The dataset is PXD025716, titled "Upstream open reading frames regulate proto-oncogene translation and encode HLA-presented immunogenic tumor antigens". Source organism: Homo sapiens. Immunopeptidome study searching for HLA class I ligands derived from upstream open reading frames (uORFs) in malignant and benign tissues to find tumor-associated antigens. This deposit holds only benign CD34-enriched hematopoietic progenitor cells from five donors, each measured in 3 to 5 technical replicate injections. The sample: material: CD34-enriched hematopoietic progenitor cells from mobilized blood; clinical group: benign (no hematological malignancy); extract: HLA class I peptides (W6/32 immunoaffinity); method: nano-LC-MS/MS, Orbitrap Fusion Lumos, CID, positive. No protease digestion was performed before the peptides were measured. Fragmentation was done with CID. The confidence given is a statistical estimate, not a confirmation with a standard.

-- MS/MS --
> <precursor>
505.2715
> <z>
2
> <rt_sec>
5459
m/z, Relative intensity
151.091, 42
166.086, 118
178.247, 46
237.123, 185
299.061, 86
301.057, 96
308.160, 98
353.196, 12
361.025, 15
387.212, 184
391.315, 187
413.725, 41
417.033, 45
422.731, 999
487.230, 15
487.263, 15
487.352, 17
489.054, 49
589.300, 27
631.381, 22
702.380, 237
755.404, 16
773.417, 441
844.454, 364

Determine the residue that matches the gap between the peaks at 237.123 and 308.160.
The gap amounts to 71.037; the matching residue is alanine (A) at residue mass 71.037.

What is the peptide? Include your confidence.
QYSPLLAAF, 99%

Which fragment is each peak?
ion	m/z
y1	166.086
y2	237.123
y3	308.160
b5	589.300
y6	631.381
b6	702.380
b7-H2O	755.404
b7	773.417
b8	844.454

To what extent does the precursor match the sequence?
Error in ppm: +0.4 (calculated m/z 505.2713).